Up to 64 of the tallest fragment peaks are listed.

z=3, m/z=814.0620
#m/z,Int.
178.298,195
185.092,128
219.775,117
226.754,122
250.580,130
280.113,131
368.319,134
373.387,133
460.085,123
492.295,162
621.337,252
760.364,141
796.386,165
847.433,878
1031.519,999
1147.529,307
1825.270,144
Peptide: VKLSEM[Oxidation]NVDDYVPSPEEVRAF
Conf.: 90%
Close rivals: nothing close
Mods: oxidation on M6
Elemental formula: C107H166N26O37S
Calculated monoisotopic mass: 2439.1628 Da
Intensity explained: 64%
Bond coverage: 5 of 20
Taxon: Caenorhabditis elegans
Order not shown by the fragments: V1-D10, Y11-V12, P13-S14, P15-E16, V18-F21
Labelled peaks: 185.09 is internal PS | 492.30 is y4 | 621.34 is y5 | 847.43 is y7 | 1031.52 is y9 | 1147.53 is b10

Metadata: The biological material was derived from Caenorhabditis elegans. Digest: chymotrypsin.